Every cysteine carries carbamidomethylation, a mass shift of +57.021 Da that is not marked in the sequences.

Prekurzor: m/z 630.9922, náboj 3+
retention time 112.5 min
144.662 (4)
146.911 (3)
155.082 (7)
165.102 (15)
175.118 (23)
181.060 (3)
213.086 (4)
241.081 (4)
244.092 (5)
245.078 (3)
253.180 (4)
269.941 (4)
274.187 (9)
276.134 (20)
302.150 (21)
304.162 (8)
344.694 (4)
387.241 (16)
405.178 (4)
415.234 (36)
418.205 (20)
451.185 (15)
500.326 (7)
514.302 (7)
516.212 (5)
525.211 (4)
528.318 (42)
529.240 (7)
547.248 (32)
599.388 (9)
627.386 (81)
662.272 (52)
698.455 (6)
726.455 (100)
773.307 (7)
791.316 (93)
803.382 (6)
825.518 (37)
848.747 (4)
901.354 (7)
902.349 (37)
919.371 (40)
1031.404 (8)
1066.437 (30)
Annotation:
mz,ion
155.082,PG internal
175.118,y1
244.092,EN internal
245.078,ED internal
276.134,FQ internal
302.150,PGF internal
304.162,y2
405.178,FQE internal
415.234,PGFL internal
418.205,y3
451.185,y7-H2O++
514.302,b5
525.211,y8-NH3++
528.318,PGFLL internal
529.240,y4-H2O
547.248,y4
599.388,a6
627.386,b6
662.272,y5
698.455,a7
726.455,b7
773.307,y6-H2O
791.316,y6
825.518,b8
901.354,y7-H2O
902.349,y7-NH3
919.371,y7
1066.437,y8
Plausible peptides: {"VPGFLLVVFQEDENER": "99%"}
Modified residues: none
Molecular formula: C86H131N21O27
Theoretical neutral mass: 1889.9523 Da
Precursor error: +1.3 ppm
Bonds covered: 11 of 15
Protein match: Putative NAD(P)H nitroreductase YfhC (yfhC, O31571)
Location: 99-114
Protein's organism: Bacillus subtilis
Neutral mass: 1889.955 Da
Order not shown by the fragments: V1-L5

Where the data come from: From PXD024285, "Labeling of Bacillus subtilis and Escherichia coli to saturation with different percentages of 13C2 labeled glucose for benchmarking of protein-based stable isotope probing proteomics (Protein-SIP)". Organisms in this study: Escherichia coli and Bacillus subtilis subsp. subtilis 6051-HGW. Sample conditions: strain: ATCC 6051; material: cells; medium: Bacillus minimal medium with glucose; treatment: glucose-2-13C labeling; dose: 0% 13C2 glucose (natural abundance). Enzyme: trypsin. Spectra from Q Exactive Plus, fragmentation method HCD.